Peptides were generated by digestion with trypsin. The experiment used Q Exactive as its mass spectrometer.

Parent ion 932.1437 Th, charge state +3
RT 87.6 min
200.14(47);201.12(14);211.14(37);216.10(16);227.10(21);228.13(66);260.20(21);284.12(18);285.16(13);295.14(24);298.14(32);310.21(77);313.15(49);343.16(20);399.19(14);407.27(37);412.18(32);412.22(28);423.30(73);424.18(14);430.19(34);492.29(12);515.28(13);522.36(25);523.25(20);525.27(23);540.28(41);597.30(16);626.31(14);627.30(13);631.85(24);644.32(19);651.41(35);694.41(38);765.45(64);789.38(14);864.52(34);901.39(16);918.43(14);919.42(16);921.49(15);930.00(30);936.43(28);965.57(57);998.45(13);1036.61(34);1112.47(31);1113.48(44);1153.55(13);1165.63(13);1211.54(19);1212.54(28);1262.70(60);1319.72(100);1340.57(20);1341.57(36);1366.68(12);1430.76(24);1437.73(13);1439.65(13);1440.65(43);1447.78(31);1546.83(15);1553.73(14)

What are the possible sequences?
NLDSITYEPSQVQGPEATVASTVFIK
Reliability: confident, 99%

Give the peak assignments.
260.20,y2
407.27,y3
694.41,y6
765.45,y7
864.52,y8
965.57,y9
1036.61,y10
1165.63,y11
1262.70,y12
631.85,y12^2
1319.72,y13
1447.78,y14
1546.83,y15
930.00,y18^2
228.13,b2
343.16,b3
430.19,b4
644.32,b6
936.43,b8
1430.76,y14-NH3
921.49,y18-NH3^2
412.18,b4-H2O
525.27,b5-H2O
626.31,b6-H2O
627.30,b6-NH3
789.38,b7-H2O
918.43,b8-H2O
919.42,b8-NH3
200.14,a2
201.12,internal SI
216.10,internal SQ
227.10,internal EP
284.12,internal GPE
285.16,internal VQG
295.14,internal PSQ-H2O
298.14,internal PEA
313.15,internal PSQ
399.19,internal PEAT
412.22,internal PSQV
540.28,internal PSQVQ
597.30,internal PSQVQG

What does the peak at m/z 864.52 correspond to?
Peak m/z 864.52 -> y8: the last 8 residues (VASTVFIK), charge 1+.

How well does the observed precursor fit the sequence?
The m/z calculates to 932.1430, so the error is +0.7 ppm.